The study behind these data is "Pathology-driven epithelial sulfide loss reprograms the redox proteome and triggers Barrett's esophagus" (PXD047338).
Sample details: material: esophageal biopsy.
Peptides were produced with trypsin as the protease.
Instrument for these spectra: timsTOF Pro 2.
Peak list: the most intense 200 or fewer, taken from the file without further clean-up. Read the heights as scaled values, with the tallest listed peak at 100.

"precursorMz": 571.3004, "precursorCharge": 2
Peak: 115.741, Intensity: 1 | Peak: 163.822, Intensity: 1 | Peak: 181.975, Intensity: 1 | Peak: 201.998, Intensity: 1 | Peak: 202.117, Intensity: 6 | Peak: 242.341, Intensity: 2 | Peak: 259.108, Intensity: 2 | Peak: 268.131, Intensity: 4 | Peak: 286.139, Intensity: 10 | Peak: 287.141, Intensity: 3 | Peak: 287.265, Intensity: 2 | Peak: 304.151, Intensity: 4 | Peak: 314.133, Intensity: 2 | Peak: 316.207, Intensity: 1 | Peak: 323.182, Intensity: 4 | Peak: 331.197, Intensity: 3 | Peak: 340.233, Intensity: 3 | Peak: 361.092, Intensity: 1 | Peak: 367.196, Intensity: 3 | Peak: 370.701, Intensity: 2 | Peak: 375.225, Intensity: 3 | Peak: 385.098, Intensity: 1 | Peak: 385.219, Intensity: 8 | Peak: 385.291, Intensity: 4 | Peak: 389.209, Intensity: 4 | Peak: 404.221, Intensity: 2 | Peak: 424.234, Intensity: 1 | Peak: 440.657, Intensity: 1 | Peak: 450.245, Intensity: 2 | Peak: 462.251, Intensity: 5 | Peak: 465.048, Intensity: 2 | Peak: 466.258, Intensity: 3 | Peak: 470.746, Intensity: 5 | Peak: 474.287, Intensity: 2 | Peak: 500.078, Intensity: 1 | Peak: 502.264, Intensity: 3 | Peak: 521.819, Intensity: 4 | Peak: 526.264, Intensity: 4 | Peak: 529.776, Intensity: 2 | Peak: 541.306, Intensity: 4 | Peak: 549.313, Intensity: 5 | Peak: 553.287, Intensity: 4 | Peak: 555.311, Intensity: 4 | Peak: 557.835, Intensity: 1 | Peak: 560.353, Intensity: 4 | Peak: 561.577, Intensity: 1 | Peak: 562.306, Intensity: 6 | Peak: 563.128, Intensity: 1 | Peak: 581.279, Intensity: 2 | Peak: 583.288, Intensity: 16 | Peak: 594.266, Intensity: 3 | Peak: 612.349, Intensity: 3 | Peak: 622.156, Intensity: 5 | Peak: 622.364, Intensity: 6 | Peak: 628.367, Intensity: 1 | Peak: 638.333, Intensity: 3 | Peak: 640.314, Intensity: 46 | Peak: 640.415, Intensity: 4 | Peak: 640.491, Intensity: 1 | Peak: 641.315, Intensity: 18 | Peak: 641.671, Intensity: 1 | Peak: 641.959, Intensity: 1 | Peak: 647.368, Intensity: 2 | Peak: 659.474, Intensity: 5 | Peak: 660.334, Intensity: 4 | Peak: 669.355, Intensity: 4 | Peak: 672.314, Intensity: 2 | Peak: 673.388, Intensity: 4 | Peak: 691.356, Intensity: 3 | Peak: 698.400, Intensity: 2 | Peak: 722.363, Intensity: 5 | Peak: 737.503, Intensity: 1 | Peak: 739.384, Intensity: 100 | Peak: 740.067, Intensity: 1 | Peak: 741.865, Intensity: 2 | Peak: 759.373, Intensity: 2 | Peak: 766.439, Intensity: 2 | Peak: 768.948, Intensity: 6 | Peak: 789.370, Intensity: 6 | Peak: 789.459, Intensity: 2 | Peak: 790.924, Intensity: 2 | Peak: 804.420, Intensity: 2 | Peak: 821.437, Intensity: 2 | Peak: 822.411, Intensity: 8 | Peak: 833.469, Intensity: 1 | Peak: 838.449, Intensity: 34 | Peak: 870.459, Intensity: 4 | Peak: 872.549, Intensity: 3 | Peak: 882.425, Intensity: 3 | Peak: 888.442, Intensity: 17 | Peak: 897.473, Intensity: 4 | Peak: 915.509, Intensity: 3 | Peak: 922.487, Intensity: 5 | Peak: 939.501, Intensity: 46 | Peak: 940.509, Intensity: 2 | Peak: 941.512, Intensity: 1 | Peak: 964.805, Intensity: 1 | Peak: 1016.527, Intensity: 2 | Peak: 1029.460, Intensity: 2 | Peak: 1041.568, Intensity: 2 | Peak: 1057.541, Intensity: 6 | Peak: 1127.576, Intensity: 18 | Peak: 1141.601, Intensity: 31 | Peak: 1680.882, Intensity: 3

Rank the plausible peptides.
TTTVVGGHVDR (confident, 99%)

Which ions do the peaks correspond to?
739.38 [y7], 640.31 [y6], 939.50 [y9], 838.45 [y8], 641.32 [y6 M+1], 583.29 [y5], 286.14 [b3-H2O], 562.31 [prec-H2O 2+], 722.36 [y7-NH3], 922.49 [y9-NH3], 389.21 [y3], 541.31 [b6-H2O], 304.15 [b3], 526.26 [y4], 287.14 [b3-H2O M+1], 821.44 [y8-NH3], 940.51 [y9 M+1], 941.51 [y9 M+2]

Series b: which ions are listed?
b3.

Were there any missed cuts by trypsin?
No, none.